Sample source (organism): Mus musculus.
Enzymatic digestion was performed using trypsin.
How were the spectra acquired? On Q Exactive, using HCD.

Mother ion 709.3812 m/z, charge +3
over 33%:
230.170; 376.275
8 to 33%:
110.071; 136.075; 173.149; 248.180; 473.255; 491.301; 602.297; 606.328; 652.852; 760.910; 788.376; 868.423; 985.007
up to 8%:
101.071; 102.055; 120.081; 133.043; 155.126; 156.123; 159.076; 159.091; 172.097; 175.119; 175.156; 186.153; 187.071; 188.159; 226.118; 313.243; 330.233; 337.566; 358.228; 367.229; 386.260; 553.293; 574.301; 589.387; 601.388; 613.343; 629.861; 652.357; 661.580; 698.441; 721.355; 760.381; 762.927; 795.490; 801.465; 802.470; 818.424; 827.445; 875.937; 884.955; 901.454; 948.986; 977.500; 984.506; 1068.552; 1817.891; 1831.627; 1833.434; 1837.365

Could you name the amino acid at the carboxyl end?
That is lysine (K).

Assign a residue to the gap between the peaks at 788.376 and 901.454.
Gap of 113.078 observed, consistent with residue mass 113.084 for leucine or isoleucine (L/I).

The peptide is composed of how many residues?
Peptide length = 11 residues.

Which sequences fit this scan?
[TMT6plex]-QDEWIK[TMT6plex]FDDDK[TMT6plex] [99%]

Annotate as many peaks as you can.
immonium Q 101.071
immonium E 102.055
immonium F 120.081
immonium W 159.091
whole tag 230.170
a1 330.233
b1 358.228
y1 376.275
b2 473.255
y2 491.301
a3 574.301
b3 602.297
y3 606.328
y6++ 613.343
b6++ 629.861
y4 721.355
a4 760.381
b8++ 760.910
y8++ 762.927
b4 788.376
b9++ 818.424
y9++ 827.445
y5 868.423
b10++ 875.937
y10++ 884.955
b5 901.454

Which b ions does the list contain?
b1, b2, b3, b4, b5, b6, b8, b9 and b10.

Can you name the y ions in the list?
y1, y2, y3, y4, y5, y6, y8, y9 and y10.

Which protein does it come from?
Ubiquitin carboxyl-terminal hydrolase 14 (Usp14, Q9JMA1), residues 443 to 453.

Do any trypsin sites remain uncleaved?
1, after K6.